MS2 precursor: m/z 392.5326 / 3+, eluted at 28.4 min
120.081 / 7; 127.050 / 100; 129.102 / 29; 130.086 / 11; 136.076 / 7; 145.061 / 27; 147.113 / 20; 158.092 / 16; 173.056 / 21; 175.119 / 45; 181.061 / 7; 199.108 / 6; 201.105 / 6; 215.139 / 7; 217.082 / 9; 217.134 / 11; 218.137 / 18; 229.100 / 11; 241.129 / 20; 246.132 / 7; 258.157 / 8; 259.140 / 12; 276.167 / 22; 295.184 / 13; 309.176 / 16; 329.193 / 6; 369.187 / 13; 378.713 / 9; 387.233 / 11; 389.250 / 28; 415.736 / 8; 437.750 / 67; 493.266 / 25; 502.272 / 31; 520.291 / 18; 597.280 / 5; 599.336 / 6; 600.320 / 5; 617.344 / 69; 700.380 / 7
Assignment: GDETRPMLTR
Match probability: 0.99
Modifications: none; Formula: C47H82N16O17S; Theoretical neutral mass: 1174.5765 Da; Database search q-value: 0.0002; Protein: Threonine--tRNA ligase (thrS, Q73NR2); Residues: 150-159; Taxon: Treponema denticola; Neutral mass: 1174.576 Da; Residues the ladder does not order: G1-D2, T4-R5
Fragment matches: a(2) = 145.06, y(1)-17 = 158.09, b(2) = 173.06, y(1) = 175.12, internal PM-28 = 201.11, internal LT = 215.14, internal PM = 229.10, y(2)-18 = 258.16, y(2)-17 = 259.14, y(2) = 276.17, y(5)^2+ = 309.18, y(6)-17^2+ = 378.71, y(3) = 389.25, y(7)^2+ = 437.75, y(8)-18^2+ = 493.27, y(8)^2+ = 502.27, y(4) = 520.29, y(5)-18 = 599.34, y(5)-17 = 600.32, y(5) = 617.34

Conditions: Sample: Treponema denticola ATCC 35405. The sample: strain: ATCC 35405. The peptides come from proteins digested with trypsin. Mass spectrometer used: Q Exactive.